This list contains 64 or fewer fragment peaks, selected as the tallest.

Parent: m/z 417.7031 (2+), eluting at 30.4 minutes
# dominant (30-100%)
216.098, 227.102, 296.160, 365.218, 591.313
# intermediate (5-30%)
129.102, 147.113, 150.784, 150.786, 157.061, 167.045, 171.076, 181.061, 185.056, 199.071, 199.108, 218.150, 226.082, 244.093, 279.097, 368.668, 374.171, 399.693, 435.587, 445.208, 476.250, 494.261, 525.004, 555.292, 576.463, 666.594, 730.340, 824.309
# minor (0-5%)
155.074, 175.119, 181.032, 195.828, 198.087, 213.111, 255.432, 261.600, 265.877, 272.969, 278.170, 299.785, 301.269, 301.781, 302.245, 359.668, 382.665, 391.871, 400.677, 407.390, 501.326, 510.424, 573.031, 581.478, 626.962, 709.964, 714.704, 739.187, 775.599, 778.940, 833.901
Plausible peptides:
#1 NEPEFAK - very strong
Chemical formula: C37H55N9O13
Precursor mass error: -0.3 ppm
Explained intensity: 59%
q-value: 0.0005
Residues the ladder does not order: N1-E2
Peak annotations:
y1: 147.11
y2: 218.15
y3: 365.22
y4: 494.26
y5: 591.31
y5(2+): 296.16
b2: 244.09
y1-H2O: 129.10
y4-H2O: 476.25
b2-H2O: 226.08
a2: 216.10
internal EP-CO: 199.11
internal EP: 227.10
internal PEF: 374.17
internal PEFA: 445.21

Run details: Species sampled: Chlamydomonas reinhardtii. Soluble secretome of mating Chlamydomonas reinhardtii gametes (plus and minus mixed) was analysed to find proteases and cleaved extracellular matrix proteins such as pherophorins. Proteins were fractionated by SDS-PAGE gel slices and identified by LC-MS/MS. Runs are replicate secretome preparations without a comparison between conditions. Enzyme: trypsin. Spectra from Orbitrap Fusion.